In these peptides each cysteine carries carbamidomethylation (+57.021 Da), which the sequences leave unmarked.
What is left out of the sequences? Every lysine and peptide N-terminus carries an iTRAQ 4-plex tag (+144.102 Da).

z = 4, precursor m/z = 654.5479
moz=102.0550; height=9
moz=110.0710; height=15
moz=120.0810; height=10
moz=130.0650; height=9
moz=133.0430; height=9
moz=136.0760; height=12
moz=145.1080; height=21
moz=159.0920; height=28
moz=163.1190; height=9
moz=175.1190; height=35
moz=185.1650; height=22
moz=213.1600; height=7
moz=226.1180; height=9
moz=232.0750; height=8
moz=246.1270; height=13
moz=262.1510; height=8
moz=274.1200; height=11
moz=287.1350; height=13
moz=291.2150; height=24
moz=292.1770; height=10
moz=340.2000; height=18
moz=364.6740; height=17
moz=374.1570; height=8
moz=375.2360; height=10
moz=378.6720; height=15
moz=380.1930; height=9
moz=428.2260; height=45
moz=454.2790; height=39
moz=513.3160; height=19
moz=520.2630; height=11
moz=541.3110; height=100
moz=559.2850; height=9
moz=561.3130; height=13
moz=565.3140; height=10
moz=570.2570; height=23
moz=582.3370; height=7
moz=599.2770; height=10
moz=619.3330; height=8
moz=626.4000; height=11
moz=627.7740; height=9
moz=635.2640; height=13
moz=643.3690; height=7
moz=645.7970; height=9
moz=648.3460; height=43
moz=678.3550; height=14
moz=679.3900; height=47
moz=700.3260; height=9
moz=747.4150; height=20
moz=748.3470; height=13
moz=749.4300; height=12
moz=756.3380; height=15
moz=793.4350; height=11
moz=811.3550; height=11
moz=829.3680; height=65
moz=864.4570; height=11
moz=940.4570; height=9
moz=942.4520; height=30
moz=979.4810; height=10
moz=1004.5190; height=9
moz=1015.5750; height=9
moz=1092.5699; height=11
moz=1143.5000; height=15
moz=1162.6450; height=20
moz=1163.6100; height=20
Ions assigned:
102.0550,imm(E)
110.0710,imm(H)
133.0430,imm(C(cam))
145.1080,cleaved tag
159.0920,imm(W)
175.1190,y1+
378.6720,b4++
380.1930,HLE internal
428.2260,QWL internal
570.2570,b3+
627.7740,y11-NH3++
635.2640,y5+
748.3470,y6+
756.3380,b4+
940.4570,b6+
1143.5000,y10+
Proposed peptide: HCQWLACLMQGSNHLEESDR - strong, 90%
PTMs: only the fixed ones
Molecular formula: C105[13C]3H167N34[15N]O35S3
Calculated monoisotopic mass: 2614.1597 Da
Intensity explained: 26%
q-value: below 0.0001
Protein match: Archaemetzincin-2 (Amz2, Q400C8)
Location: 264-283
Taxon: Mus musculus
Observed mass: 2614.162 Da
Order not fixed by the main ion series: H1-Q3, L5-A6, C7-Q10, G11-H14, E16-D19

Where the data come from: Sample organism: Mus musculus. The sample was digested using trypsin. The spectra were recorded on Q Exactive.